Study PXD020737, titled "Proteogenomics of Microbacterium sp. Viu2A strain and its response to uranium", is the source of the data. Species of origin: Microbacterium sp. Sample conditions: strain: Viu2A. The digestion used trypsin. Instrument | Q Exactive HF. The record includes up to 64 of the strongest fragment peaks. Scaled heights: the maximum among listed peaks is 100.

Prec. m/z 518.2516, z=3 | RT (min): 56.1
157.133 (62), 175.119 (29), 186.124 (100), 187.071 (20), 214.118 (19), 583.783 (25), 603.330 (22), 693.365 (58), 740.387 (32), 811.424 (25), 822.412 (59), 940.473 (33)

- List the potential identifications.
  {"IADSPEEAHELWR": "firm, 99%"}

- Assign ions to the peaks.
  157.13: a2
175.12: y1
187.07: internal AD
583.78: y9++
603.33: y4
740.39: y5
811.42: y6
940.47: y7

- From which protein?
  DUF1684 domain-containing protein (F6W70_00590, A0AAD3ZYY9, Microbacterium maritypicum), residues 28 to 40 (other genes whose proteins hold it: 3).

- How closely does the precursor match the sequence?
  m/z (calc) = 518.2512; error = +0.8 ppm.

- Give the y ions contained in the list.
  y1, y4, y5, y6, y7 and y9.